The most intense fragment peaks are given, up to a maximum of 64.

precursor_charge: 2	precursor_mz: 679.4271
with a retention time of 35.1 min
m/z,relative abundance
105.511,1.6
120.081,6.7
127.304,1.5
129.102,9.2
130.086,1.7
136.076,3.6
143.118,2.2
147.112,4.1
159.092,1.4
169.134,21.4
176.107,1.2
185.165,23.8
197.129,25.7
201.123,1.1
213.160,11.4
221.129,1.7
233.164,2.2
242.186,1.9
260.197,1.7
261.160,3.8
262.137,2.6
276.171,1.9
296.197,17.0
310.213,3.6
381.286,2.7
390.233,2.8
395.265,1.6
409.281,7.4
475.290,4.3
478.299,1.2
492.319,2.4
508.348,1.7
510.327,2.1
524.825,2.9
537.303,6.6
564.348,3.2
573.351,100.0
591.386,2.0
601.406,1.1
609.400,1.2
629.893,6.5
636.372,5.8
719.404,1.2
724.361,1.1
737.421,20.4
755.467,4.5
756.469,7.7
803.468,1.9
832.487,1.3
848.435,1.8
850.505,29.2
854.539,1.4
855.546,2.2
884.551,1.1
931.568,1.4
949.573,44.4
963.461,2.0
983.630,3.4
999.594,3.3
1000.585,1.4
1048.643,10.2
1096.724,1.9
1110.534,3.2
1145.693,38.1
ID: VLPVVITVFKDK (secure)
Formula: C66H112N14O16
Theoretical neutral mass: 1356.8381 Da
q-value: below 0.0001
Protein: Large ribosomal subunit protein uL11 (rplK, F0RA34)
Residues: 53-64
Organism: Cellulophaga lytica
Order taken from the database: none
Explained peaks: 120.081 [immonium F], 129.102 [y1-H2O], 130.086 [y1-NH3], 147.112 [y1], 169.134 [internal PV-CO], 185.165 [a2], 197.129 [internal PV], 201.123 [internal TV], 213.160 [b2], 262.137 [y2], 276.171 [internal FK], 296.197 [internal PVV], 310.213 [b3], 381.286 [a4], 390.233 [y3], 409.281 [b4], 475.290 [y8++], 508.348 [b5], 510.327 [internal PVVIT], 524.825 [y9++], 537.303 [y4], 564.348 [y10-H2O++], 573.351 [y10++], 609.400 [internal PVVITV], 629.893 [y11++], 636.372 [y5], 719.404 [y6-H2O], 737.421 [y6], 832.487 [y7-H2O], 850.505 [y7], 931.568 [y8-H2O], 949.573 [y8], 1048.643 [y9], 1096.724 [b10], 1145.693 [y10]

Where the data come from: The study covers Cellulophaga lytica and Pseudosulfitobacter pseudonitzschiae. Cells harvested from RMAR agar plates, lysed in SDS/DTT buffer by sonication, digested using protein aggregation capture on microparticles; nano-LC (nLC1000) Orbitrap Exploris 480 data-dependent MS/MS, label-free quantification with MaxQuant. Sample details: material: cells from agar colonies; medium: RMAR agar (1.2% agar). Protease used: trypsin. Mass spectrometer: Orbitrap Exploris 480. Fragmentation method: HCD.